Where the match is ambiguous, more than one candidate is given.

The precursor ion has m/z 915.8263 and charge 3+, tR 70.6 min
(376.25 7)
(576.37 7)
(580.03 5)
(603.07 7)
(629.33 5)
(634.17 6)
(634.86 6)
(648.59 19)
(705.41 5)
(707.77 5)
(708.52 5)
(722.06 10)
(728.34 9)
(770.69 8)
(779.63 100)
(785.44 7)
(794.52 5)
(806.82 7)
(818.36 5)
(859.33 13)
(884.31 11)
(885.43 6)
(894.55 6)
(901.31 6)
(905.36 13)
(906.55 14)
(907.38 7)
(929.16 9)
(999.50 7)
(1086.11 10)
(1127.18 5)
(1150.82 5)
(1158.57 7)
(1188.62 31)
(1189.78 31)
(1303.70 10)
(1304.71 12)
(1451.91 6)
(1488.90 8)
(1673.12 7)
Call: (+229.16)-AGASIVGVNC(+57.02)HFDPSVSLQ(+0.98)TVK(+229.16)
Confidence: very high, 98%
Other possibilities: none in contention
Mods: a TMT 6/10/11-plex tag on the N-terminus, carbamidomethylation on C10, deamidation on Q19 and a TMT 6/10/11-plex tag on K22 | Intensity explained: 60% | Bonds covered: 12 of 21 | Neutral mass: 2744.457 Da
Fragment annotation:
y1+ 376.25
y3+ 576.37
b5+ 629.33
b11++ or y15-H2O+++ 648.59
y4+ 705.41
b12++ 722.06
b6+ 728.34
b13-H2O++ or b13-NH3++ 770.69
b13++ 779.63
b7+ 785.44
y12++ 794.52
y5+ 818.36
b8+ 884.31
b8+ 13C 885.43
y6+ 905.36
b20-H2O++ 1127.18
b10+ 1158.57
y9+ 1188.62
y10+ 1303.70

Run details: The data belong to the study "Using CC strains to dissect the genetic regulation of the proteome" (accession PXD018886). The sample under study is from Mus musculus. Sample conditions: material: liver; strain: Collaborative Cross inbred strains (mixed); mixed: 10 Collaborative Cross mice of both sexes plus pooled reference channel. The digest was prepared with trypsin. MS2 spectra: CID, acquired on Orbitrap Fusion Lumos. Fragments were measured at unit resolution, so match them within 0.5 m/z.